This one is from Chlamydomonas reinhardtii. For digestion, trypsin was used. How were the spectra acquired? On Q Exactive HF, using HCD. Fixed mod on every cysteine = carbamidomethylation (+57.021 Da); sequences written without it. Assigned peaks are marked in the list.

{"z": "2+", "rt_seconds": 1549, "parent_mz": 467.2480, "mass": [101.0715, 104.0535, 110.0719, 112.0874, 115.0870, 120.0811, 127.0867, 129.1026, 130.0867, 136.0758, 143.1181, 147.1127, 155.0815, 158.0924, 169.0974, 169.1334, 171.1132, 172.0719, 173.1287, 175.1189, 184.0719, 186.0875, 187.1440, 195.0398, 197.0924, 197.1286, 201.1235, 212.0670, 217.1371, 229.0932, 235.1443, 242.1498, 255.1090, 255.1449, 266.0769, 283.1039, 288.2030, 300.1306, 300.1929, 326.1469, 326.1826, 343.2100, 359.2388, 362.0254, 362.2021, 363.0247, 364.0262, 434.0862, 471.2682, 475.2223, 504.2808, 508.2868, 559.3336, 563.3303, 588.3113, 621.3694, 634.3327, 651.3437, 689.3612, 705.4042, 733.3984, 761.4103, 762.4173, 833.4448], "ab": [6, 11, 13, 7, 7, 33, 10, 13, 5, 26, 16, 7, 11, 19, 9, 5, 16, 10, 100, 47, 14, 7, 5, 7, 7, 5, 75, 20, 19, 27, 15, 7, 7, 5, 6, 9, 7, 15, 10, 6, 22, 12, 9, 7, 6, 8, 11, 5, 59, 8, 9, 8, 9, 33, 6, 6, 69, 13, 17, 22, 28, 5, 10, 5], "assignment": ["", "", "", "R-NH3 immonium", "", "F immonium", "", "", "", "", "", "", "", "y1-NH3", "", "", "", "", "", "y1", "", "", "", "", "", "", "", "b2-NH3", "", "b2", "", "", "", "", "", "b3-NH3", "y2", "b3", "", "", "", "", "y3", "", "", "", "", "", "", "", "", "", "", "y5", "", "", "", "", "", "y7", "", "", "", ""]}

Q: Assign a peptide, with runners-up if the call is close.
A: NNAAGFAIR 99%

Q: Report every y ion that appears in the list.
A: y1, y2, y3, y5 and y7.

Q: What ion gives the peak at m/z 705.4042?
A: That peak, m/z 705.4042, is y7: the last 7 residues (AAGFAIR), charge 1+.